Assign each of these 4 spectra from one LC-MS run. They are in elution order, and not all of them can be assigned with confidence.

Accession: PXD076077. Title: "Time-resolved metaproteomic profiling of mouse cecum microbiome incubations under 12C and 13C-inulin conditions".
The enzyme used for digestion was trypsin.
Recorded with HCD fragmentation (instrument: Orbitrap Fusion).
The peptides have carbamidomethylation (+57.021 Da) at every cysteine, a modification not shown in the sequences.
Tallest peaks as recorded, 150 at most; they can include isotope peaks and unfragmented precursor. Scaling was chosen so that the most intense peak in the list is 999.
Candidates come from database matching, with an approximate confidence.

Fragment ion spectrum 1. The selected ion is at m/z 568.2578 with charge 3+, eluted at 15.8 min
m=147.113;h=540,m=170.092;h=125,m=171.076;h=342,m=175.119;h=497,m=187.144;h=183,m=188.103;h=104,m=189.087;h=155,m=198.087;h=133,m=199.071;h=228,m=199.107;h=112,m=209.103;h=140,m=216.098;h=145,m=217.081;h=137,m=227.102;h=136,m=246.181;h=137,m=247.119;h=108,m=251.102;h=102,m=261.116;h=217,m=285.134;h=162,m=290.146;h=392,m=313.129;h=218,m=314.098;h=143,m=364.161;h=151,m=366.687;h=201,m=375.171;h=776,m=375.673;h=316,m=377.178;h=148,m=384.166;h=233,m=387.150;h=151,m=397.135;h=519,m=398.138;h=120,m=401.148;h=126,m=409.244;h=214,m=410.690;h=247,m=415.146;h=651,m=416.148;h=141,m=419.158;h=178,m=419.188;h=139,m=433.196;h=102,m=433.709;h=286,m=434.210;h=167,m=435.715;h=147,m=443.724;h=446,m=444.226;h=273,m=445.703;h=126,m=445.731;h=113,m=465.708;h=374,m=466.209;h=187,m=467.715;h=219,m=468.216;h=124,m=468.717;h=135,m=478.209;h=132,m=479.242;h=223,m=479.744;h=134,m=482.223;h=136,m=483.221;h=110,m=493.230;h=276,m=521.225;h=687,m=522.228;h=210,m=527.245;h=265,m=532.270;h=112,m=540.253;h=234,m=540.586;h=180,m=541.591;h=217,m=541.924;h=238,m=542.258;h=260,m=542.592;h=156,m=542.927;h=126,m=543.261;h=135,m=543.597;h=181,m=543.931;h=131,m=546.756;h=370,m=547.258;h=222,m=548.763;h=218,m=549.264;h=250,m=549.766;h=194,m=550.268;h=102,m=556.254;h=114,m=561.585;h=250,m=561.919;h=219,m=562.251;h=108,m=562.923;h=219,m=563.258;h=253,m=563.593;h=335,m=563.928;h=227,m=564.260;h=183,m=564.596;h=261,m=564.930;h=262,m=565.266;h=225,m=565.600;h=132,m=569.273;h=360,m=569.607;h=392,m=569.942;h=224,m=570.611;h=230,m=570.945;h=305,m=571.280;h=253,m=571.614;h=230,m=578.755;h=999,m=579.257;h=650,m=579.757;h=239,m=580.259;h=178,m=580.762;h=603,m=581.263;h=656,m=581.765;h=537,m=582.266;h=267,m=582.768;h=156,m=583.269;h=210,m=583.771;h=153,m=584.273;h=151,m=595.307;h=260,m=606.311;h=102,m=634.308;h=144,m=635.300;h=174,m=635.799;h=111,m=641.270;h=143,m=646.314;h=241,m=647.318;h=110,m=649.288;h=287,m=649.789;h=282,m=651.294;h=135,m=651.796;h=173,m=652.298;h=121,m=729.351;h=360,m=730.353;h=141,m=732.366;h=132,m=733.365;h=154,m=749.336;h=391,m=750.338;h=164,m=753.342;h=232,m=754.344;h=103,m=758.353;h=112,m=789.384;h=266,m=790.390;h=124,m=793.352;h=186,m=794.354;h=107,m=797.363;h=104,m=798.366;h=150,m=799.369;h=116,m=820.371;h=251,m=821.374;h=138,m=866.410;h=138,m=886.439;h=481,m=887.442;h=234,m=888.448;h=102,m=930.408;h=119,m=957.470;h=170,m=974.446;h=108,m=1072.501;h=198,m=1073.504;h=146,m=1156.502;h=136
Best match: QSDTLPEHM(ox)NLEDR isolated at M+2 (99%)
Monoisotopic mass: 1699.7472 Da
Explained intensity: 33%
Bonds covered: 10 of 13
Order not fixed by the main ion series: Q1-S2, D3-T4, P6-E7
Assignments: 175.119 -> y(1) +R, 290.146 -> y(2) +D, 419.188 -> y(3) +E, 532.270 -> y(4) +L, 646.314 -> y(5) +N, 793.352 -> y(6) +M(ox), 930.408 -> y(7) +H, 465.708 -> y(7)^2, 1156.502 -> y(9) +PE, 578.755 -> y(9)^2, 635.300 -> y(10)^2 +L, 216.098 -> b(2) +QS, 729.351 -> y(6)-CH4SO, 866.410 -> y(7)-CH4SO, 433.709 -> y(7)-CH4SO^2, 521.225 -> y(8)-H2O^2, 546.756 -> y(9)-CH4SO^2, 198.087 -> b(2)-H2O, 199.071 -> b(2)-NH3, 314.098 -> b(3)-NH3, 415.146 -> b(4)-NH3, 527.245 -> b(5)-H2O, 753.342 -> b(7)-H2O, 445.703 -> b(8)-H2O^2, 188.103 -> a(2), 561.585 -> prec-H2O^3, 364.161 -> int(PEH), 375.171 -> int(M(ox)NL), 416.148 -> b(4)-NH3 iso1, 434.210 -> y(7)-CH4SO^2 iso1, 466.209 -> y(7)^2 iso1, 547.258 -> y(9)-CH4SO^2 iso1, 561.919 -> prec-H2O^3 iso1, 562.251 -> prec-H2O^3 iso2, 579.257 -> y(9)^2 iso1, 579.757 -> y(9)^2 iso2, 580.259 -> y(9)^2 iso3, 635.799 -> y(10)^2 iso1, 647.318 -> y(5) iso1, 730.353 -> y(6)-CH4SO iso1, 754.344 -> b(7)-H2O iso1, 794.354 -> y(6) iso1

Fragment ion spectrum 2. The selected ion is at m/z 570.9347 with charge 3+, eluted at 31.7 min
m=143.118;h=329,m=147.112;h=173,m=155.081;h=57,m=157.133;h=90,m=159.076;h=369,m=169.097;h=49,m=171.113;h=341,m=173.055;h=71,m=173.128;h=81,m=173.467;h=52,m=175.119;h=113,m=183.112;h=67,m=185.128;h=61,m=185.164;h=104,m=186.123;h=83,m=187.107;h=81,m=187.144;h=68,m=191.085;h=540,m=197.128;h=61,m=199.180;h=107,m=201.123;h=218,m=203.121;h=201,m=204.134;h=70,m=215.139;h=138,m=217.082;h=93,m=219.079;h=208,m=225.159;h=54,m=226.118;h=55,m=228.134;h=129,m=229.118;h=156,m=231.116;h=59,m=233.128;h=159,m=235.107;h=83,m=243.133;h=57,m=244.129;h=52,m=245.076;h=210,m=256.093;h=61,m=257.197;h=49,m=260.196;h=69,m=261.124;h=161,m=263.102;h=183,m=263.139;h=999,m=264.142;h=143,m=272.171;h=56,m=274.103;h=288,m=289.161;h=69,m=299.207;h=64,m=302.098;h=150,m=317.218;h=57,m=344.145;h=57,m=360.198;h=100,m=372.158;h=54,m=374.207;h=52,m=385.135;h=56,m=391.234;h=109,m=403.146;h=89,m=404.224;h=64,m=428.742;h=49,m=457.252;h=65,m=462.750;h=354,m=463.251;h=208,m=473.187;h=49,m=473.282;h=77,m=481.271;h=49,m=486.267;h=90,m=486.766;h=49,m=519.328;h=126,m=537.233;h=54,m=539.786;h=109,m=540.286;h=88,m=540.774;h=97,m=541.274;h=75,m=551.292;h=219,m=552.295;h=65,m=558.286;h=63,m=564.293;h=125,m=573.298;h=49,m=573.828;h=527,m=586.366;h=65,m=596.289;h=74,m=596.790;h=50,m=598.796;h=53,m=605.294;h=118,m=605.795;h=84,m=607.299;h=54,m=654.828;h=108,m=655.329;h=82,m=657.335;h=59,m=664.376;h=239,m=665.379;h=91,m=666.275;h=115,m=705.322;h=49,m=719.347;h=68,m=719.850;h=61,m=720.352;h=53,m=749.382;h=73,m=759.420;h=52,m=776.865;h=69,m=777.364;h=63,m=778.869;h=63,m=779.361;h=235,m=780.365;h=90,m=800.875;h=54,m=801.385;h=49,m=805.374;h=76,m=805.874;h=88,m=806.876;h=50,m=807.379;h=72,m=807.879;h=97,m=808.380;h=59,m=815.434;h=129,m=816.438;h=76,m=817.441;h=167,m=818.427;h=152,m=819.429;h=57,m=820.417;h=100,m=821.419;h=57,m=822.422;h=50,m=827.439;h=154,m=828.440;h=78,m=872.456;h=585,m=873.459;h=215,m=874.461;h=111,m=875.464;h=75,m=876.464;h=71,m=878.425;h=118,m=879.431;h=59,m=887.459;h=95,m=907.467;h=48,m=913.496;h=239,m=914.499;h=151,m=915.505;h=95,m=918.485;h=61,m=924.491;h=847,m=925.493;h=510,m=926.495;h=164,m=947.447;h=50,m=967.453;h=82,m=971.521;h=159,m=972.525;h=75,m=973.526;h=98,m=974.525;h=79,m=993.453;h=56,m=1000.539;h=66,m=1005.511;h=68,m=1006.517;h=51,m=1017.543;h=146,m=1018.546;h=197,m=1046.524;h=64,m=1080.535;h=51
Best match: TGDEVELM(ox)ADDKKPF (99%)
Monoisotopic mass: 1709.7818 Da
Explained intensity: 22%
Bonds covered: 12 of 14
Order not fixed by the main ion series: P14-F15
Assignments: 263.139 -> y(2) +PF, 391.234 -> y(3) +K, 519.328 -> y(4) +K, 749.382 -> y(6) +DD, 820.417 -> y(7) +A, 967.453 -> y(8) +M(ox), 1080.535 -> y(9) +L, 540.774 -> y(9)^2, 605.294 -> y(10)^2 +E, 654.828 -> y(11)^2 +V, 719.347 -> y(12)^2 +E, 776.865 -> y(13)^2 +D, 805.374 -> y(14)^2 +G, 159.076 -> b(2) +TG, 274.103 -> b(3) +D, 403.146 -> b(4) +E, 374.207 -> y(3)-NH3, 573.298 -> y(10)-CH4SO^2, 596.289 -> y(10)-H2O^2, 256.093 -> b(3)-H2O, 385.135 -> b(4)-H2O, 302.098 -> int(GDE), 344.145 -> int(DEV), 473.187 -> int(DEVE), 264.142 -> y(2) iso1, 541.274 -> y(9)^2 iso1, 596.790 -> y(10)-H2O^2 iso1, 605.795 -> y(10)^2 iso1, 655.329 -> y(11)^2 iso1, 719.850 -> y(12)^2 iso1, 720.352 -> y(12)^2 iso2, 777.364 -> y(13)^2 iso1, 805.874 -> y(14)^2 iso1, 821.419 -> y(7) iso1, 822.422 -> y(7) iso2

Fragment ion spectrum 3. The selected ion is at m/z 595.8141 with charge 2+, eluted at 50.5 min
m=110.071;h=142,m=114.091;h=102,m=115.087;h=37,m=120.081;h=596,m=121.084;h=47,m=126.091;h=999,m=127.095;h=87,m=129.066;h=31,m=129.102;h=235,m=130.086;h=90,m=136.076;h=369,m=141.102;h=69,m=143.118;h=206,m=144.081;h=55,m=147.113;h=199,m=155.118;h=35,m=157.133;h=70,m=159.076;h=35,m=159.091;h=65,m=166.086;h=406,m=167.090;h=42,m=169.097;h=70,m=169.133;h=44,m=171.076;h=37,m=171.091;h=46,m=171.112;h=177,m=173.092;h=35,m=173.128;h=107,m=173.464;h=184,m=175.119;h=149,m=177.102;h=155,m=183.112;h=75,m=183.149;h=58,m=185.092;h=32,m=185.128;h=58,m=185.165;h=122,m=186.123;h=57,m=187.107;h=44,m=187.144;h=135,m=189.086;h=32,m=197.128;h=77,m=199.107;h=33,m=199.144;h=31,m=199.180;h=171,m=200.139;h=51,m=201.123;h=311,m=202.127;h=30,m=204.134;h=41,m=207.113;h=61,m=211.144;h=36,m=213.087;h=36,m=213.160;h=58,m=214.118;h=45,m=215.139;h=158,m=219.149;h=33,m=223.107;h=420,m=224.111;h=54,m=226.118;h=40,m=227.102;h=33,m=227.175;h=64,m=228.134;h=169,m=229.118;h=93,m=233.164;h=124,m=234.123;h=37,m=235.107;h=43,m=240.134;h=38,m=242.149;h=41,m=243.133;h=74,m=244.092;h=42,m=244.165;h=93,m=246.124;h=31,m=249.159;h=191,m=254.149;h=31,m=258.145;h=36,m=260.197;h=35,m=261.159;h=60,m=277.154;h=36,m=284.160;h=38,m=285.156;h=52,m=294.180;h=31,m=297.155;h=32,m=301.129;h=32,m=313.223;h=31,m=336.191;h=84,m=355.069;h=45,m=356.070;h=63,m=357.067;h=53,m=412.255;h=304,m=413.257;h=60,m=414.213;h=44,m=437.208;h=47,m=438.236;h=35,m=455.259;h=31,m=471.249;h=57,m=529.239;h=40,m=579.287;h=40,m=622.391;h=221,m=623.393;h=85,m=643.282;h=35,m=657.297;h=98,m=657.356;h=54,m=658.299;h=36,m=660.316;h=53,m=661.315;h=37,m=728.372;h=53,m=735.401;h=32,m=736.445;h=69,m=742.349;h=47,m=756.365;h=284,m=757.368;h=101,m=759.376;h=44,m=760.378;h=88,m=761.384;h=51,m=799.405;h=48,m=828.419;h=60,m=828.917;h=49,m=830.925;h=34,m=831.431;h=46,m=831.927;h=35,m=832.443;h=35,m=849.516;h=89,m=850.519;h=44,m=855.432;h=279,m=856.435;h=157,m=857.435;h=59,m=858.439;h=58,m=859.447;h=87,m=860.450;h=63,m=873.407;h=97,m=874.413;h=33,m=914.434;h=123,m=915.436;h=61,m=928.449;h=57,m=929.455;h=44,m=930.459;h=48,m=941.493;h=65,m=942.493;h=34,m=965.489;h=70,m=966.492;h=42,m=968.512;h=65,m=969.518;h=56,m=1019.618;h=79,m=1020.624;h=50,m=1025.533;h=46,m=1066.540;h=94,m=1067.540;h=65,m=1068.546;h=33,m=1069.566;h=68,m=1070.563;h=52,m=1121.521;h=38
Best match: IYHDQVVIGF (99%)
Monoisotopic mass: 1189.6132 Da
Explained intensity: 29%
Bonds covered: 8 of 9
Order not fixed by the main ion series: I1-Y2
Assignments: 166.086 -> y(1) +F, 223.107 -> y(2) +G, 336.191 -> y(3) +I, 277.154 -> b(2) +IY, 414.213 -> b(3) +H, 529.239 -> b(4) +D, 657.297 -> b(5) +Q, 756.365 -> b(6) +V, 855.432 -> b(7) +V, 968.512 -> b(8) +I, 1025.533 -> b(9) +G, 760.378 -> y(7)-NH3, 249.159 -> a(2), 728.372 -> a(6), 110.071 -> immonium H, 120.081 -> immonium F, 136.076 -> immonium Y, 121.084 -> immonium F iso1, 167.090 -> y(1) iso1, 224.111 -> y(2) iso1, 658.299 -> b(5) iso1, 757.368 -> b(6) iso1, 761.384 -> y(7)-NH3 iso1, 856.435 -> b(7) iso1, 857.435 -> b(7) iso2, 858.439 -> b(7) iso3, 969.518 -> b(8) iso1

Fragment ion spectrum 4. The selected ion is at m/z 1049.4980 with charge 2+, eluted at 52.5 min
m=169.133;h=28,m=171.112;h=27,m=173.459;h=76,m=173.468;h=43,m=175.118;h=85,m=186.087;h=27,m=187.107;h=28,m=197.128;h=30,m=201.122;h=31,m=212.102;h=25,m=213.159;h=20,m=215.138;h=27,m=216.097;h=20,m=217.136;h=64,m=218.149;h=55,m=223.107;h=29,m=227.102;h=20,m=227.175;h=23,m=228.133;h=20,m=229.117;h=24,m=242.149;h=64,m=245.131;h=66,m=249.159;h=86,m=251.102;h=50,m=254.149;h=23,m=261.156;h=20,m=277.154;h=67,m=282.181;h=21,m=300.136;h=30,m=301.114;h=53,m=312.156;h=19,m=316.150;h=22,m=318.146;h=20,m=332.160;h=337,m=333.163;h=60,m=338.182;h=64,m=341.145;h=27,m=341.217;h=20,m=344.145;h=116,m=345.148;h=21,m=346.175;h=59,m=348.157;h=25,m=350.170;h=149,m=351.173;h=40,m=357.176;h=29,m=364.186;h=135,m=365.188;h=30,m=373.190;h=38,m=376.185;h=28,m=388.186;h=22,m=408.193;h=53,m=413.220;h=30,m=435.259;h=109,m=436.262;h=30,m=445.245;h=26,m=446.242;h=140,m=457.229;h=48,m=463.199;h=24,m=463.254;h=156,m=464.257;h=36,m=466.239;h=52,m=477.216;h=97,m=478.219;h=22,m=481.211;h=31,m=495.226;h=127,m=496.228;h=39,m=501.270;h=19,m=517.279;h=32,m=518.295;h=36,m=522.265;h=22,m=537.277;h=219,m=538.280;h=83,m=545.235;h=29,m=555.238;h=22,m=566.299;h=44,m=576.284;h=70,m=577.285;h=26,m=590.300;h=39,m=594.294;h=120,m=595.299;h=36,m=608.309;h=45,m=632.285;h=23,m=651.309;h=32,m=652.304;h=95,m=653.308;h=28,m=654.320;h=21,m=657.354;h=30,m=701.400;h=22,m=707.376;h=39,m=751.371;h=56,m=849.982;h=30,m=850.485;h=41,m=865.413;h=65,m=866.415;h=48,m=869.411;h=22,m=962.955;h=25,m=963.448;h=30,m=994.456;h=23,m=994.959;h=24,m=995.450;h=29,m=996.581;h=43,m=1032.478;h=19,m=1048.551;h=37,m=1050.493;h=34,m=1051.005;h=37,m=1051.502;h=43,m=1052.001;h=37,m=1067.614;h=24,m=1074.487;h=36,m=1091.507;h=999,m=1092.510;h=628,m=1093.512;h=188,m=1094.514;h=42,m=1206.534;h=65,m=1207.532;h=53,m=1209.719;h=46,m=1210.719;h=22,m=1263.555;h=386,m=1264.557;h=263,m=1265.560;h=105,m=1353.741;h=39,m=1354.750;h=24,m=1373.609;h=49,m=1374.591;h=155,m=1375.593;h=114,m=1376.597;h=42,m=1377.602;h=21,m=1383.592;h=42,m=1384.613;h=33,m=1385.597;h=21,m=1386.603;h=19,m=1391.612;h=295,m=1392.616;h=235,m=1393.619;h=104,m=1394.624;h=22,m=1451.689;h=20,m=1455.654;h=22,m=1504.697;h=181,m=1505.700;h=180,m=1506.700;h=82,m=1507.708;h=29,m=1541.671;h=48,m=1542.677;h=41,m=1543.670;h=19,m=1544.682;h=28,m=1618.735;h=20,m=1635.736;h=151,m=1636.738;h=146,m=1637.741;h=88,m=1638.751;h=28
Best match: DDIIVSAGSCTTSCLAPMAK isolated at M+1 (55%)
Assignments: 218.149 -> y(2) +AK, 446.242 -> y(4) +PM, 517.279 -> y(5) +A, 1383.592 -> y(13), 1541.671 -> y(15) +SA, 344.145 -> b(3) +DDI, 457.229 -> b(4) +I, 201.122 -> y(2)-NH3, 332.160 -> y(3)-NH3, 316.150 -> a(3), 333.163 -> y(3)-NH3 iso1, 345.148 -> b(3) iso1, 1542.677 -> y(15) iso1, 1543.670 -> y(15) iso2, 1544.682 -> y(15) iso3